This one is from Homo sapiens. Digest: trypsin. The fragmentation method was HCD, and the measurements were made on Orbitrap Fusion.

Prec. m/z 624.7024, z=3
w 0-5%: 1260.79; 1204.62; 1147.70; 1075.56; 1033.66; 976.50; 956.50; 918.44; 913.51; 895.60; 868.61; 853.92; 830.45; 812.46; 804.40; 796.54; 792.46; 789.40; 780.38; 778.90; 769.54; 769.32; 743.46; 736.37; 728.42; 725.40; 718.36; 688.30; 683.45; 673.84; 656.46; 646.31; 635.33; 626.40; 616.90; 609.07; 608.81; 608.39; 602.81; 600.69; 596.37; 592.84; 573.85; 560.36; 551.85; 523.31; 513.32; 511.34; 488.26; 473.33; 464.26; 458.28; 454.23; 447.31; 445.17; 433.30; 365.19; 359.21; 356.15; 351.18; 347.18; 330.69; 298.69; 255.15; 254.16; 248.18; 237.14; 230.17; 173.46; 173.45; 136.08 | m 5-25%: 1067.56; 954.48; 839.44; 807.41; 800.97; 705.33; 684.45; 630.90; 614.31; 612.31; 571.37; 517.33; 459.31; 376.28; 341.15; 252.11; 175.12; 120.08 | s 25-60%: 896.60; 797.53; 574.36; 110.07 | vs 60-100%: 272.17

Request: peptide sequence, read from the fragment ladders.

Precursor (3+) at m/z 624.7024: neutral mass 1871.085 Da.

y series, reading in from the C-terminus, initial value water plus a proton (19.018):
y1 175.12: +156.10 = R
y2 272.17: +97.05 = P
y(n) 612.31: +340.14 = a gap, not read here
y(n) 725.40: +113.09 = L/I
y(n) 839.44: +114.04 = N
y(n) 976.50: +137.06 = H
y(n) 1075.56: +99.06 = V
From the end of the y ladder to the whole peptide (MH+): 796.53 = a gap, not read here

b ladder as read from the N-terminus, with a proton (1.007) as the base:
b1 359.21: +358.20 = E with the terminal +229.16
b2 458.28: +99.07 = V
b3 571.37: +113.09 = L/I
b4 684.45: +113.08 = L/I
b5 797.53: +113.08 = L/I
b6 896.60: +99.07 = V
b7 1033.66: +137.06 = H
b8 1147.70: +114.04 = N
b9 1260.79: +113.09 = L/I

So far the sequence reads (tmt)-EVLLLVHNL{340.14}PR, with masses in place of the unread parts. Any L could be I.

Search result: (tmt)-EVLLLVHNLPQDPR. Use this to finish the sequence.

Gap 340.14 -> PQD (340.138)
Peptide mass: 1871.083 Da (calculated).

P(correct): 0.99
Labelled peaks: immonium H 110.07, y1 175.12, intact tag 230.17, internal-VH 237.14, internal-HN 252.11, y2-H2O 254.16, y2-NH3 255.15, y2 272.17, internal-PQD 341.15, internal-VHN 351.18, b1 359.21, internal-HNL 365.19, internal-LPQD 454.23, b2 458.28, internal-LVHN 464.26, b7 2+ 517.33, b3 571.37, b8 2+ 574.36, y5 612.31, b9 2+ 630.90, a4 656.46, b4 684.45, y6 725.40, b11 2+ 743.46, a5 769.54, b12-NH3 2+ 792.46, b5 797.53, b12 2+ 800.97, y7 839.44, a6 868.61, b6 896.60, y8 976.50, b7 1033.66, y9 1075.56, b8 1147.70, b9 1260.79